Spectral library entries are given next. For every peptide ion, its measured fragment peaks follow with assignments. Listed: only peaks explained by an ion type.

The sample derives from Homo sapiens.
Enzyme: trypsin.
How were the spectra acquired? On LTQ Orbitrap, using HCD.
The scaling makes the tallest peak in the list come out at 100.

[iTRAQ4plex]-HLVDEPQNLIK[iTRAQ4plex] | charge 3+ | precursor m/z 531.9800
#1 145.108 -- 7 = intact tag
#2 209.092 -- 5 = int. EP-H2O
#3 226.119 -- 8 = int. PQ
#4 227.103 -- 4 = int. EP
#5 243.109 -- 2 = int. QN
#6 274.190 -- 2 = y1-NH3
#7 282.169 -- 6 = b1
#8 291.216 -- 65 = y1
#9 305.178 -- 3 = b4++
#10 340.162 -- 4 = int. PQN
#11 342.129 -- 2 = int. DEP
#12 360.694 -- 2 = b5-H2O++
#13 386.289 -- 2 = y2-H2O
#14 395.253 -- 13 = b2
#15 404.300 -- 100 = y2
#16 418.229 -- 1 = b6++
#17 420.260 -- 8 = y6-NH3++
#18 428.773 -- 3 = y6++
#19 453.246 -- 2 = int. PQNL
#20 466.327 -- 3 = a3
#21 494.322 -- 13 = b3
#22 517.384 -- 23 = y3
#23 609.349 -- 34 = b4
#24 614.401 -- 8 = y4-NH3
#25 631.427 -- 28 = y4
#26 710.397 -- 3 = a5
#27 720.383 -- 2 = b5-H2O
#28 738.392 -- 32 = b5
#29 742.460 -- 8 = y5-NH3
#30 759.485 -- 2 = y5
Certainty: almost certain

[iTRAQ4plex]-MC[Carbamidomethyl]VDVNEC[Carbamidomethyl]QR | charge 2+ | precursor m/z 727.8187
#1 112.086 -- 12 = immonium R-NH3
#2 145.108 -- 55 = intact tag
#3 158.092 -- 16 = y1-NH3
#4 175.119 -- 21 = y1
#5 276.148 -- 15 = b1
#6 303.177 -- 8 = y2
#7 408.184 -- 15 = a2
#8 436.180 -- 35 = b2
#9 446.182 -- 8 = y3-NH3
#10 463.207 -- 50 = y3
#11 507.254 -- 16 = a3
#12 535.246 -- 15 = b3
#13 592.249 -- 13 = y4
#14 650.275 -- 100 = b4
#15 706.292 -- 38 = y5
#16 719.308 -- 12 = precursor-NH3++
#17 749.343 -- 16 = b5
#18 805.362 -- 60 = y6
#19 920.387 -- 12 = y7
Certainty: almost certain

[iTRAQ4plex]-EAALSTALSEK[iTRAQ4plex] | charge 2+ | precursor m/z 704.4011
#1 143.081 -- 2 = int. AA
#2 145.108 -- 17 = intact tag
#3 201.123 -- 2 = int. LS
#4 246.159 -- 10 = a1
#5 274.153 -- 15 = b1
#6 274.188 -- 3 = y1-NH3
#7 291.216 -- 60 = y1
#8 317.195 -- 2 = a2
#9 345.190 -- 52 = b2
#10 388.233 -- 16 = a3
#11 402.249 -- 18 = y2-H2O
#12 416.227 -- 100 = b3
#13 420.258 -- 20 = y2
#14 489.281 -- 4 = y3-H2O
#15 501.317 -- 13 = a4
#16 507.291 -- 60 = y3
#17 529.312 -- 31 = b4
#18 598.334 -- 13 = b5-H2O
#19 616.345 -- 9 = b5
#20 620.374 -- 26 = y4
#21 691.412 -- 22 = y5
#22 695.396 -- 11 = precursor-H2O++
#23 699.381 -- 6 = b6-H2O
#24 717.390 -- 2 = b6
#25 770.418 -- 9 = b7-H2O
#26 774.448 -- 2 = y6-H2O
#27 788.431 -- 2 = b7
#28 792.460 -- 11 = y6
#29 879.491 -- 14 = y7
#30 992.576 -- 4 = y8
#31 1063.609 -- 2 = y9
Certainty: almost certain

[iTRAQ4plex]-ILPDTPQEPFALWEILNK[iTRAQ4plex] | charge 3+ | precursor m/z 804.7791
#1 120.081 -- 41 = immonium F
#2 145.109 -- 22 = intact tag
#3 159.092 -- 20 = immonium W
#4 213.087 -- 7 = int. PD
#5 217.134 -- 61 = int. PF-CO
#6 226.118 -- 32 = int. PQ
#7 230.199 -- 5 = a1
#8 240.098 -- 6 = int. QE-H2O
#9 245.128 -- 32 = int. PF
#10 258.108 -- 9 = int. QE
#11 258.194 -- 13 = b1
#12 291.215 -- 62 = y1
#13 296.125 -- 5 = int. PDT-H2O
#14 300.171 -- 5 = int. LW
#15 314.135 -- 5 = int. PDT
#16 316.130 -- 4 = int. WE
#17 316.165 -- 18 = int. PFA
#18 355.161 -- 13 = int. PQE
#19 371.205 -- 4 = int. ALW
#20 371.278 -- 29 = b2
#21 388.232 -- 45 = y2-NH3
#22 405.258 -- 100 = y2
#23 452.214 -- 5 = int. PQEP
#24 501.315 -- 5 = y3-NH3
#25 518.343 -- 93 = y3
#26 583.358 -- 42 = b4
#27 631.427 -- 60 = y4
#28 666.395 -- 32 = b5-H2O
#29 668.291 -- 7 = int. PDTPQE
#30 684.405 -- 39 = b5
#31 742.461 -- 7 = y5-H2O
#32 744.371 -- 5 = int. PFALWE
#33 760.469 -- 36 = y5
#34 946.550 -- 8 = y6
#35 1038.562 -- 7 = b8
Certainty: highly likely